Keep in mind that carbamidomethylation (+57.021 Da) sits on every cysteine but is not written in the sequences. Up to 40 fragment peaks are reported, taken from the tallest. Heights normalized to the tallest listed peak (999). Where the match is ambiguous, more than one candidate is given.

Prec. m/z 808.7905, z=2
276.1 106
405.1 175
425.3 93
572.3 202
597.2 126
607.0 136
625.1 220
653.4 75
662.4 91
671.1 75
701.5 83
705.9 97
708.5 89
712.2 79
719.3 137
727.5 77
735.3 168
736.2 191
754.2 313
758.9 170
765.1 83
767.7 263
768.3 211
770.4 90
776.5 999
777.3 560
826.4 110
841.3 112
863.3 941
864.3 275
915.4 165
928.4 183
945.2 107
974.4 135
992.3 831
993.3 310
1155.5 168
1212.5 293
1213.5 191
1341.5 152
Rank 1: CDEGYESGFM[Oxidation]MM[Oxidation]K
Confidence: 55%
Other possibilities: CDEGYESGFM[Oxidation]M[Oxidation]MK (confidence 35%); CDEGYESGFMM[Oxidation]M[Oxidation]K (confidence 10%)
Protein match: Fibrillin-1 (FBN1, P35555) | Organism: Homo sapiens | Precursor neutral mass: 1615.566 Da
Peak labels for the first candidate: 425.3 y3 | 572.3 y4 | 719.3 y5 | 776.5 y6 | 863.3 y7 | 992.3 y8 | 1155.5 y9 | 1212.5 y10 | 1341.5 y11 | 671.1 y11++ | 276.1 b2 | 405.1 b3 | 625.1 b5 | 754.2 b6 | 841.3 b7 | 974.4 y8-H2O | 662.4 y11-H2O++ | 736.2 b6-H2O | 597.2 a5 | 607.0 y10++ or b5-H2O | 864.3 y7 iso1 | 993.3 y8 iso1 | 1213.5 y10 iso1

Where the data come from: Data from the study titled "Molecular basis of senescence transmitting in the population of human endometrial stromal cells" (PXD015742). Sample organism: Homo sapiens. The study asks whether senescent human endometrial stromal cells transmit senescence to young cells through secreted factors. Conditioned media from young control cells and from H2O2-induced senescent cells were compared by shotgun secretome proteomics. Sample conditions: strain: endometrial stromal cells from menstrual blood; material: conditioned medium (secretome); treatment: sublethal H2O2 oxidative stress (senescent); time: 7 days after oxidative stress; medium: serum-free DMEM/F12, 16 h conditioning. For digestion, trypsin was used. The mass spectrometer used for acquisition was LTQ Orbitrap Velos. MS2 resolution: low (0.5 m/z tolerance).